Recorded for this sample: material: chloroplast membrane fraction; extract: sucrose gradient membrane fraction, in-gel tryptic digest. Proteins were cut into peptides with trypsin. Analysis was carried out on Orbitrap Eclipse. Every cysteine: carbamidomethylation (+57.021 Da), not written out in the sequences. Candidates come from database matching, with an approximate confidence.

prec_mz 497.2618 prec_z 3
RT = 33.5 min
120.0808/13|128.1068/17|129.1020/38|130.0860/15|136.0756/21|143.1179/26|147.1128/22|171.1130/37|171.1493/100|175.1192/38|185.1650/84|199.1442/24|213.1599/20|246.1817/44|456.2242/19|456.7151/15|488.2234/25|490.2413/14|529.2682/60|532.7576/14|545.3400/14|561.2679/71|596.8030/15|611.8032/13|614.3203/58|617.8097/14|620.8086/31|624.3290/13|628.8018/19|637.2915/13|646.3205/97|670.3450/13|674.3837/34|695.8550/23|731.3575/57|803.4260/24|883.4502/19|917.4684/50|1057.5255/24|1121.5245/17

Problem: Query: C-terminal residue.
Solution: Arginine, written R.

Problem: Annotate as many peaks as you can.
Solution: a(2) (171.1493), y(11)^2 (646.3205), y(9)^2 (561.2679), y(9)-64^2 (529.2682), y(11)-64^2 (614.3203), y(7) (917.4684), y(1) (175.1192), int GL (171.1130), y(5) (674.3837), int GL-28 (143.1179), b(2) (199.1442), y(9)-64 (1057.5255), y(6) (803.4260), y(12)^2 (695.8550), y(9) (1121.5245), y(8)^2 (532.7576), y(10)^2 (617.8097), y(4) (545.3400)

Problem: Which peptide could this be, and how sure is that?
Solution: VVGLGM(ox)NEEELKR
Confidence: high
Other contenders: none close

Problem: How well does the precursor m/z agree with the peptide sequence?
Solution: With a calculated m/z of 497.2608, the error comes to +2.0 ppm.

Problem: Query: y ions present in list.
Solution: y1, y4, y5, y6, y7, y8, y9, y10, y11 and y12.